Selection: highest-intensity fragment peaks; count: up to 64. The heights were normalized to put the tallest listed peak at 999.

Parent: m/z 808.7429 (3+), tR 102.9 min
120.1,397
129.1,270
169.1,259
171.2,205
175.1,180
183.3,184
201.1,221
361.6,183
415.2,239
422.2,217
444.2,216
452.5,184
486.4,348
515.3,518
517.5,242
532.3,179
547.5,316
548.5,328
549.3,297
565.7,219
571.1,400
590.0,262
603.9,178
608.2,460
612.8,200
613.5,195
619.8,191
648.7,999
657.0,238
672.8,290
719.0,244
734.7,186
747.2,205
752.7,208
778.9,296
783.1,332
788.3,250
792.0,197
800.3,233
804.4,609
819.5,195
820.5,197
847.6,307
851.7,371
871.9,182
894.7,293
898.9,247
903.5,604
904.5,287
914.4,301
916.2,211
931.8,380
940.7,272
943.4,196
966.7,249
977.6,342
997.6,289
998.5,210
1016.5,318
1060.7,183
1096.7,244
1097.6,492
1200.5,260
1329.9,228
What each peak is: [(515.3, "y4"), (788.3, "y6"), (903.5, "y7"), (452.5, "y7++"), (1016.5, "y8"), (997.6, "b8"), (1096.7, "b9"), (612.8, "b10++"), (648.7, "b11++"), (898.9, "b15++"), (129.1, "y1-H2O"), (603.9, "b10-H2O++"), (752.7, "b13-H2O++"), (120.1, "immonium F"), (904.5, "y7 13C"), (998.5, "b8 13C")]
Peptide candidates:
* (pyro)-QPHYVQNFVQAIIDC(cam)IPDRK (near certain, 99%)
Calculated mass: 2423.2056 Da; Mass error: +0.5 ppm; Intensity explained: 30%; Cleavages seen: 9 of 19; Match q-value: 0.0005; Measured neutral mass: 2423.207 Da; Order not shown by the fragments: Q1-F8, P17-K20

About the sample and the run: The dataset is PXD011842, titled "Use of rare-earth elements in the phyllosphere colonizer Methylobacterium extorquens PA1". The sample material stems from Methylorubrum extorquens PA1. Sample conditions: strain: PA1; material: bacterial cells. Proteins were cut into peptides with trypsin. MS instrument: Orbitrap Fusion | fragmentation: HCD. Low-resolution MS/MS; allow 0.5 m/z on fragment masses.